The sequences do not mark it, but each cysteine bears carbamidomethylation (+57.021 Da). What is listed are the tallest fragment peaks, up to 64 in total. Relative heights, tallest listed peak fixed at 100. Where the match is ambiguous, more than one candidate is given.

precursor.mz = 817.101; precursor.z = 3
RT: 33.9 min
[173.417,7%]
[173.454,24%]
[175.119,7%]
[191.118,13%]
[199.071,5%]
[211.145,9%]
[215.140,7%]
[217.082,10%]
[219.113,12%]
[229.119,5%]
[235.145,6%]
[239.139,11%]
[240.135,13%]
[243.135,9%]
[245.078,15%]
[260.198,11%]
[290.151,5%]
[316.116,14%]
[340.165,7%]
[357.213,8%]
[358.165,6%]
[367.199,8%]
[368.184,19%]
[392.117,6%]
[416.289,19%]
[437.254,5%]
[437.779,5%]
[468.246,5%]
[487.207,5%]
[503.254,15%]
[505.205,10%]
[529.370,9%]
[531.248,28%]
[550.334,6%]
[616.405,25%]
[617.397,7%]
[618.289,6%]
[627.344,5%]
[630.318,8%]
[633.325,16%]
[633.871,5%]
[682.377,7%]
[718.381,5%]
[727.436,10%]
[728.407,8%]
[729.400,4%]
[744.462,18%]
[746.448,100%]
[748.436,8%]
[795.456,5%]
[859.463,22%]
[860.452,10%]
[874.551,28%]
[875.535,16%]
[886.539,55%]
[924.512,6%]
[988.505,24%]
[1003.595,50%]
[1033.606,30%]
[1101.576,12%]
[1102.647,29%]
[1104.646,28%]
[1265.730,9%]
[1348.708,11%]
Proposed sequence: LKDM[Oxidation]ELIELNEAFAAQSLGVIK selected as M+1 [fairly high, 90%]
Elemental formula: C109H182N26O35S
Calculated mass: 2447.2982 Da
Bond coverage: 11 of 21
Neutral mass: 2448.281 Da (M+1 peak)
Residues the ladder does not order: L1-D3, M4-I7, L9-E11, G19-V20, I21-K22
Labelled peaks: 886.539 [y9+] | 1033.606 [y10+] | 1104.646 [y11+] | 616.405 [y6+] | 988.505 [b8+] | 859.463 [b7+] | 416.289 [y4+] | 744.462 [y7+] | 503.254 [int. M[Oxidation]ELI] | 260.198 [y2+] | 727.436 [y7-NH3+] | 529.370 [y5+] | 357.213 [b3+] | 682.377 [b6-CH4SO+] | 392.117 [int. DM[Oxidation]E] | 924.512 [b8-CH4SO+] | 290.151 [int. AFA]

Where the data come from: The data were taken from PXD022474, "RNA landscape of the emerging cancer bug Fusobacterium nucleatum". Sample: Fusobacterium nucleatum subsp. nucleatum ATCC 23726. Recorded for this sample: strain: ATCC 23726. Protease used: trypsin. The instrument was Orbitrap Fusion, and the fragmentation method was HCD.